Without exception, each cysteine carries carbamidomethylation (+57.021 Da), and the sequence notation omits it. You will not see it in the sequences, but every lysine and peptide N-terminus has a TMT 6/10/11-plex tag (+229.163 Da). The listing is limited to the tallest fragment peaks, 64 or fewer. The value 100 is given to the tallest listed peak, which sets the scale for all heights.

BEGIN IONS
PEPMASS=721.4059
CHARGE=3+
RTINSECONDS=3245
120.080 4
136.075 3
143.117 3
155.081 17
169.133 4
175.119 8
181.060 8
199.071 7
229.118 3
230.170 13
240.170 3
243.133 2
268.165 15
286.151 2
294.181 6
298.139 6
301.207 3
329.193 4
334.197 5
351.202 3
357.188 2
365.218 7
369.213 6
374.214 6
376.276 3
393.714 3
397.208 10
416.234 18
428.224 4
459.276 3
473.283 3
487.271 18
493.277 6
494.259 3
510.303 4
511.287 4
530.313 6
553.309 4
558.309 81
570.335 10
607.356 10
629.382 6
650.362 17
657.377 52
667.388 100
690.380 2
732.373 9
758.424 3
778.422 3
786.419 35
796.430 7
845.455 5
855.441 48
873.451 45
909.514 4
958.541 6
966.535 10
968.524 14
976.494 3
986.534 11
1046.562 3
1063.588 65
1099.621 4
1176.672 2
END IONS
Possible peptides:
1) ADAAVESLIPGLEPPVAQR (prob. 0.99)
Mods: only the fixed ones
Molecular formula: C93[13C]4H161N24[15N]O30
Calculated monoisotopic mass: 2161.1946 Da
From protein: AP2-associated protein kinase 1 (Aak1, P0C1X8)
Taxon: Rattus norvegicus
Order not fixed by the main ion series: A17-Q18
Fragment matches:
| m/z | ion |
|---|---|
| 175.119 | y1 |
| 374.214 | y3 |
| 473.283 | y4 |
| 570.335 | y5 |
| 667.388 | y6 |
| 334.197 | y6++ |
| 796.430 | y7 |
| 909.514 | y8 |
| 966.535 | y9 |
| 1063.588 | y10 |
| 1176.672 | y11 |
| 301.207 | b1 |
| 416.234 | b2 |
| 487.271 | b3 |
| 558.309 | b4 |
| 657.377 | b5 |
| 786.419 | b6 |
| 873.451 | b7 |
| 986.534 | b8 |
| 1099.621 | b9 |
| 286.151 | y2-NH3 |
| 357.188 | y3-NH3 |
| 553.309 | y5-NH3 |
| 650.362 | y6-NH3 |
| 778.422 | y7-H2O |
| 1046.562 | y10-NH3 |
| 855.441 | b7-H2O |
| 968.524 | b8-H2O |
| 459.276 | a3 |
| 530.313 | a4 |
| 629.382 | a5 |
| 758.424 | a6 |
| 845.455 | a7 |
| 958.541 | a8 |
| 155.081 | PG internal |
| 229.118 | VE internal |
| 243.133 | LE internal |
| 268.165 | IPG internal |
| 294.181 | PPV internal |
| 365.218 | PPVA internal |
| 397.208 | PGLE internal |
| 493.277 | PPVAQ internal |
| 494.259 | PGLEP internal |
| 230.170 | tag ion |

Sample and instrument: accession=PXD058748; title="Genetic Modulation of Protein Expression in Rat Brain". The biological source of the sample is Rattus norvegicus. Experimental condition: material: whole brain. The digestion used trypsin. Mass spectrometer: Orbitrap Fusion. Fragmentation method: HCD.